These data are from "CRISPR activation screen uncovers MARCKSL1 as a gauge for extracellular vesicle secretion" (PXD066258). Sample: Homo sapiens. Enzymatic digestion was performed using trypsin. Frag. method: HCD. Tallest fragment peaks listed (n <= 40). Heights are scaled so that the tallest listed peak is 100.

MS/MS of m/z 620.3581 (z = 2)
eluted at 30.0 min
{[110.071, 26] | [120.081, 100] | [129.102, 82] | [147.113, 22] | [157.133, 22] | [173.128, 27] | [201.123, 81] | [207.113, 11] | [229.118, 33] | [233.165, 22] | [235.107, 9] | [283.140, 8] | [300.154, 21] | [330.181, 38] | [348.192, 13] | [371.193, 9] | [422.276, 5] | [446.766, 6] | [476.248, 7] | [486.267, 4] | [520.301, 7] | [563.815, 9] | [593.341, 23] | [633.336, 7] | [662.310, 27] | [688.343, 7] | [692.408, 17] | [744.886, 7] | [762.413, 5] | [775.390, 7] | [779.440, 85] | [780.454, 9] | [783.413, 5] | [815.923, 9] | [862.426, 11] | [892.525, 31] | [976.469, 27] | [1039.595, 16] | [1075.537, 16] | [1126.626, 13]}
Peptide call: LSFISVGNKFK, 99%
Modified residues: none; Formula: C59H94N14O15; Calculated monoisotopic mass: 1238.7023 Da; Error: -0.5 ppm; Explained intensity: 68%; Cleavages seen: 8 of 10; Organism: Homo sapiens; Observed mass: 1238.702 Da; Stretches of unproven order: G7-N8, K9-F10
Fragment ions:
147.113  y1
422.276  y3
593.341  y5
692.408  y6
779.440  y7
892.525  y8
446.766  y8^2
1039.595  y9
520.301  y9^2
1126.626  y10
563.815  y10^2
201.123  b2
348.192  b3
129.102  y1-H2O
762.413  y7-NH3
330.181  b3-H2O
173.128  a2
207.113  SF-CO internal
235.107  SF internal
120.081  immonium F